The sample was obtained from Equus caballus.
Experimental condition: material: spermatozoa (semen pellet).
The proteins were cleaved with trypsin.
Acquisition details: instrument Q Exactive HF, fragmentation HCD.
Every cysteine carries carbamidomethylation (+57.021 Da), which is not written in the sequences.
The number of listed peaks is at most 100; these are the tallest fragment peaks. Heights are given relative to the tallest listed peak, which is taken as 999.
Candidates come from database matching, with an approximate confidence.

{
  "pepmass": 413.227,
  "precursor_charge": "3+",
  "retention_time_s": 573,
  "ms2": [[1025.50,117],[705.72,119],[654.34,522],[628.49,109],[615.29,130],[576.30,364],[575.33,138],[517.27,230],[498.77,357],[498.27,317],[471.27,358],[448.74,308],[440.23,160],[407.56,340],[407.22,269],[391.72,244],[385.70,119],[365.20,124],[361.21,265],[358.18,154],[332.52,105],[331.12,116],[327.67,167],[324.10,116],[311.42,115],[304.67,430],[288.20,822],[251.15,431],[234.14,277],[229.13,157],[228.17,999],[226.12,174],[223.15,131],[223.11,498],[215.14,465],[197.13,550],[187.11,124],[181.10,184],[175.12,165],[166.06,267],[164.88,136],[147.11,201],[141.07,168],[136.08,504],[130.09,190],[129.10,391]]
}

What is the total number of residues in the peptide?
Residue count: 10.

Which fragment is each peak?
| m/z | ion |
|---|---|
| 175.12 | y1 +R |
| 288.20 | y2 +L |
| 517.27 | y4 +ND |
| 654.34 | y5 +H |
| 327.67 | y5^2 |
| 391.72 | y6^2 +K |
| 448.74 | y7^2 +N |
| 498.27 | y8^2 +V |
| 332.52 | y8^3 |
| 440.23 | y7-17^2 |
| 215.14 | a2 |
| 407.22 | precursor-18^3 |
| 407.56 | precursor-17^3 |
| 498.77 | y8^2 isotope |

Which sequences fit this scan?
EIVNKHNDLR
Conf.: 0.99
Not ruled out: none